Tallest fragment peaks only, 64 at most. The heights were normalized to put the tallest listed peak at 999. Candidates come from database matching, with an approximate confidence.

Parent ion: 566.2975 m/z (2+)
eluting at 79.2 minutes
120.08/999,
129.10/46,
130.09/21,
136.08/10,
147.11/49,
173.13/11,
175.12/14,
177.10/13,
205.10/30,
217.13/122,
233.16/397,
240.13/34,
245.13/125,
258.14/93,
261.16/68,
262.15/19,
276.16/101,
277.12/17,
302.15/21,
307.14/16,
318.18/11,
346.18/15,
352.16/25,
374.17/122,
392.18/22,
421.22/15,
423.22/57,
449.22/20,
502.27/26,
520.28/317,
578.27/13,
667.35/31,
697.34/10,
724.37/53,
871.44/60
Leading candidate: FLFGFPFEK
Probability correct: 0.99
Alternative assignments: none
Chemical formula: C60H78N10O12; Calculated mass: 1130.5801 Da; Precursor mass error: +0.3 ppm; Stretches of unproven order: F1-L2
Explained peaks: {"immonium F": 120.08, "y1-H2O": 129.10, "y1-NH3": 130.09, "y1": 147.11, "FG-CO internal": 177.10, "FG internal": 205.10, "FP-CO internal": 217.13, "a2": 233.16, "FP internal": 245.13, "y2-H2O": 258.14, "b2": 261.16, "y2": 276.16, "FE internal": 277.12, "GFP internal": 302.15, "LFG internal": 318.18, "FGF internal": 352.16, "PFE internal": 374.17, "y3": 423.22, "FGFP internal": 449.22, "y4-H2O": 502.27, "y4": 520.28, "y5": 667.35, "y6": 724.37, "y7": 871.44}

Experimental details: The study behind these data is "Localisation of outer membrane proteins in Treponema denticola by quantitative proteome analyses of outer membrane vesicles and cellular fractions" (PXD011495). Origin (species): Treponema denticola ATCC 35405. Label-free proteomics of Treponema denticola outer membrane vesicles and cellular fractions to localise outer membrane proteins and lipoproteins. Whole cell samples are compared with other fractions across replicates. Experimental condition: strain: ATCC 35405. Proteolysis was carried out with trypsin. The instrument in this experiment was Q Exactive.